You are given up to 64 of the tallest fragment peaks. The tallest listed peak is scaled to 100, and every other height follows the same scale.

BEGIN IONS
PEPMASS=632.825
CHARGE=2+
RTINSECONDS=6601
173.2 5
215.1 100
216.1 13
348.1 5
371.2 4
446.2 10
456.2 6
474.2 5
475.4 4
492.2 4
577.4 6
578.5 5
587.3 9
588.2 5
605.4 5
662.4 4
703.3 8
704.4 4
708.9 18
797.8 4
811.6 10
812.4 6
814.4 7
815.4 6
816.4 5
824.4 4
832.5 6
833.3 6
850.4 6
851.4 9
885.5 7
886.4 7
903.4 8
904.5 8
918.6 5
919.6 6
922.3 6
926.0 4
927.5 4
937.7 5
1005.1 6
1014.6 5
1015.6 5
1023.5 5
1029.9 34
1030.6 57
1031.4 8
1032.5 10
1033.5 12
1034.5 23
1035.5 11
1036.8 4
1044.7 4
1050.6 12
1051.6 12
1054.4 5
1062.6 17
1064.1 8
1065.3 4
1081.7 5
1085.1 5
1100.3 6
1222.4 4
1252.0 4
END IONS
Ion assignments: 215.1 [y2 +PV]; 348.1 [b3 +SIF]; 492.2 [b5 +SG]; 605.4 [b6 +I]; 662.4 [b7 +G]; 850.4 [b9 +ST]; 1050.6 [b11 +AE]; 474.2 [b5-H2O]; 587.3 [b6-H2O]; 832.5 [b9-H2O]; 903.4 [b10-H2O]; 1032.5 [b11-H2O]; 173.2 [a2]; 588.2 [b6-H2O iso1]
Match: SIFSGIGSTAEPV
Confidence: high
Could also be: none
Theoretical neutral mass: 1263.6347 Da | Share of listed intensity explained: 30% | Bonds covered: 6 of 12 | Protein match: Protein LYRIC (MTDH, Q86UE4) | Protein's organism: Homo sapiens | Neutral mass: 1263.635 Da | Peptide ends: one end was not made by the enzyme

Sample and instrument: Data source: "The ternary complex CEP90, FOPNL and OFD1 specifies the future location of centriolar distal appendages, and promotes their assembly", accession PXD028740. Source species: Homo sapiens. Experimental condition: strain: HEK293 Flp-In T-REx; material: centrosome-nucleus complexes; extract: streptavidin pull-down (BioID). Protease: trypsin. MS/MS on Orbitrap Fusion, fragmentation by CID. Fragment masses are of low resolution, good to about 0.5 m/z.